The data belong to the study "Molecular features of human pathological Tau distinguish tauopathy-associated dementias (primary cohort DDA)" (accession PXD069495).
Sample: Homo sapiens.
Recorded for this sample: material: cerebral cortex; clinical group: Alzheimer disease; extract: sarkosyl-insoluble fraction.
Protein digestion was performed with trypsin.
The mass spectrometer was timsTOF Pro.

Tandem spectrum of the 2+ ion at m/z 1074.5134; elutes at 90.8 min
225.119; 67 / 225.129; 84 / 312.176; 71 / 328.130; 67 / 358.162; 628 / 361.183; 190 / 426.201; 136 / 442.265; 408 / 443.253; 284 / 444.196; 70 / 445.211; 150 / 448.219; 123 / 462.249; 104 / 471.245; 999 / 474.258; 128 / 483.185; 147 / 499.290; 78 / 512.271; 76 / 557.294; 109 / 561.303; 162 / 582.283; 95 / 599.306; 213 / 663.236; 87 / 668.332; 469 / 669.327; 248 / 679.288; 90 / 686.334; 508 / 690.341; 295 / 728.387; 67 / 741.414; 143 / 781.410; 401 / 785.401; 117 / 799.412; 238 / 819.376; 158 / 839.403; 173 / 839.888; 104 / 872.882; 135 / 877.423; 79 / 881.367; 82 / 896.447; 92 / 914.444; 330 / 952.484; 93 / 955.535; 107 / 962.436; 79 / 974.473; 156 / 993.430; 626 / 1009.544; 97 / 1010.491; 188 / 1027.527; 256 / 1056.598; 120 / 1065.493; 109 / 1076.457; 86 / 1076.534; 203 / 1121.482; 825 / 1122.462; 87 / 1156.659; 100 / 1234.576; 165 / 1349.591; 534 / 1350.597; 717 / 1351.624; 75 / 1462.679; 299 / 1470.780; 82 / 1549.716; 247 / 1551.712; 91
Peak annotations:
y3 +DAR 361.18
y4 +S 448.22
y5 +L 561.30
y6 +E 690.34
y7 +E 819.38
y8 +C[Propionamide] 993.43
y9 +Q 1121.48
y10 +I 1234.58
y11 +D 1349.59
y12 +L 1462.68
y13 +S 1549.72
y14²⁺ +Q 839.40
b3 +[Acetyl]-SLD 358.16
b4 +I 471.25
b5 +Q 599.31
b6 +S 686.33
b7 +L 799.41
b8 +D 914.44
b9 +I 1027.53
b2-H2O 225.12
b5-NH3 582.28
b6-H2O 668.33
b7-H2O 781.41
b8-H2O 896.45
b9-NH3 1010.49
a4 443.25
p-H2O²⁺ 1065.49
internal IQSL 442.27
y11 M+1 1350.60
Ranked matches:
1. [Acetyl]-SLDIQSLDIQC[Propionamide]EELSDAR 0.99
Modified residues: acetylation on the N-terminus and propionamide on C11; Molecular formula: C88H146N24O36S; Mass error: +3.3 ppm; Intensity explained: 72%; Cleavages seen: 13 of 17; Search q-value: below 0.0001; From protein: Ribonuclease inhibitor (RNH1, P13489); Residues: 2-19; Taxon: Homo sapiens; Neutral mass: 2147.012 Da